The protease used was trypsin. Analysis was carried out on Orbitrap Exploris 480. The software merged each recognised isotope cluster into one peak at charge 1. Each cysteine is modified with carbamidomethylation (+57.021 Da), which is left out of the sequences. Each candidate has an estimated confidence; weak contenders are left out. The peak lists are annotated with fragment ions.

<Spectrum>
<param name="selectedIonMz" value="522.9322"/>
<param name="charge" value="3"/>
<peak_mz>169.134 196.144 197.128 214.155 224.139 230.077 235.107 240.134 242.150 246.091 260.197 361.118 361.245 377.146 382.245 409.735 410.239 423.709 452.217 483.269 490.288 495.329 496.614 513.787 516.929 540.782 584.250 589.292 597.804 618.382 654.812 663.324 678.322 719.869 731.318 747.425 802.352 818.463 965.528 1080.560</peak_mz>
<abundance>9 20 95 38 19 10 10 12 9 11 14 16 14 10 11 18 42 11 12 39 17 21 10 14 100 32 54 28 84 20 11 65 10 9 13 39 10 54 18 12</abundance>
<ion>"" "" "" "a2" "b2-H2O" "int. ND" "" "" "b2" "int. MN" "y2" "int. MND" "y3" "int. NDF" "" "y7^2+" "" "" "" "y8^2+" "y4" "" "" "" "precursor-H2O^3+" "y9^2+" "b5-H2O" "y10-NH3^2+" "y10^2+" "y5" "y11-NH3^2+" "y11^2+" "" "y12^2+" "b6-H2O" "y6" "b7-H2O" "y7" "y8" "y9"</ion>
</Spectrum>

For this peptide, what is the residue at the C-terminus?
K = lysine.

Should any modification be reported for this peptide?
None.

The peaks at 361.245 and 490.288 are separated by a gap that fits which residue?
They sit 129.043 apart, and that matches glutamate (E) (residue mass 129.043).

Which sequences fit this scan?
QLMNDFAEKETLK (secure)